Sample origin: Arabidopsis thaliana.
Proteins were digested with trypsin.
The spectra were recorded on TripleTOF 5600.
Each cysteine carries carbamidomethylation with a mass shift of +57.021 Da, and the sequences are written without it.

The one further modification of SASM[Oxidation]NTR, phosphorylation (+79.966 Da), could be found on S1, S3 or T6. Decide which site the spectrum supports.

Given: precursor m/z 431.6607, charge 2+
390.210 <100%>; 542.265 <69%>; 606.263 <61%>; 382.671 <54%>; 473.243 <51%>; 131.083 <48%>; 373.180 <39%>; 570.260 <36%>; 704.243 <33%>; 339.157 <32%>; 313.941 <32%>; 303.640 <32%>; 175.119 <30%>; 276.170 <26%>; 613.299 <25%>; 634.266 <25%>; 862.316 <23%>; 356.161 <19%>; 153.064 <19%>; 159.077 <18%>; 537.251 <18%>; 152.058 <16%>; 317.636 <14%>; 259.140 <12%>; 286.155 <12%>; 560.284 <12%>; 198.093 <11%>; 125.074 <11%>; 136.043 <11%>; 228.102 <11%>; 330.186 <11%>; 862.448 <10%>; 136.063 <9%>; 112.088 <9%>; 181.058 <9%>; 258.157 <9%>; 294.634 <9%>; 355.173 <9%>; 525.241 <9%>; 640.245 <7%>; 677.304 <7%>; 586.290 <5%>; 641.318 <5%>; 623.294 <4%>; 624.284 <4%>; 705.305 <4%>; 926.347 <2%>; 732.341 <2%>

b2 at 159.077 and y5 at 704.243 can be matched with the modification on S3, but not with it on S1. Checked against y2 at 276.170, y3 at 390.210 and y4 at 537.251: S3 fits, no fit for T6. The modified site is S3, giving SAS[Phospho]M[Oxidation]NTR.

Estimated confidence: firm, 99%
Fragment annotation: 112.088 (imm(R-NH3)), 131.083 (a2), 159.077 (b2), 175.119 (y1), 258.157 (y2-H2O), 259.140 (y2-NH3), 276.170 (y2), 303.640 (y5-H3PO4++), 339.157 (y6-H3PO4++), 373.180 (y3-NH3), 382.671 (parent-H3PO4++), 390.210 (y3), 537.251 (y4), 606.263 (y5-H3PO4), 640.245 (y5-CH4SO), 677.304 (y6-H3PO4), 704.243 (y5), 862.316 (parent)